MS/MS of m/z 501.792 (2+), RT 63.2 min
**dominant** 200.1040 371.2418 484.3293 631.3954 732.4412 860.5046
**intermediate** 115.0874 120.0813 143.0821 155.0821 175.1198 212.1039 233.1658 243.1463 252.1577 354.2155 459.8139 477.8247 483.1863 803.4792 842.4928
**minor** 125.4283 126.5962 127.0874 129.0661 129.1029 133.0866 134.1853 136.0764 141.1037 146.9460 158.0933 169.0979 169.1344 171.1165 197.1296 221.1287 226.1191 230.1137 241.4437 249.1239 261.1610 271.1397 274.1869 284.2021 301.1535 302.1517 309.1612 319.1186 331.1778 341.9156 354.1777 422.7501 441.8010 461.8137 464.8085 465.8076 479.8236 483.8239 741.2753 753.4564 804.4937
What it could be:
1) AAGATFLPVR (0.99)
PTMs: none
Elemental formula: C46H75N13O12
Calculated monoisotopic mass: 1001.5658 Da
Share of listed intensity explained: 78%
Source protein: Kelch-like protein 40 (KLHL40, Q2TBA0)
Neutral mass: 1001.569 Da
Stretches of unproven order: none
Peak annotations:
- 115.0874: a2
- 120.0813: imm(F)
- 129.0661: internal AG
- 143.0821: b2
- 158.0933: y1-NH3
- 169.1344: internal PV-CO
- 175.1198: y1
- 197.1296: internal PV
- 200.1040: b3
- 212.1039: internal GAT-H2O
- 221.1287: internal TF-CO
- 230.1137: internal GAT
- 233.1658: internal FL-CO
- 243.1463: a4
- 249.1239: internal TF
- 261.1610: internal FL
- 271.1397: b4
- 274.1869: y2
- 301.1535: internal AGAT
- 354.1777: b5-H2O
- 354.2155: y3-NH3
- 371.2418: y3
- 484.3293: y4
- 631.3954: y5
- 732.4412: y6
- 803.4792: y7
- 842.4928: y8-H2O
- 860.5046: y8

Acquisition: This sample is of Homo sapiens origin. Method used for fragmentation: HCD.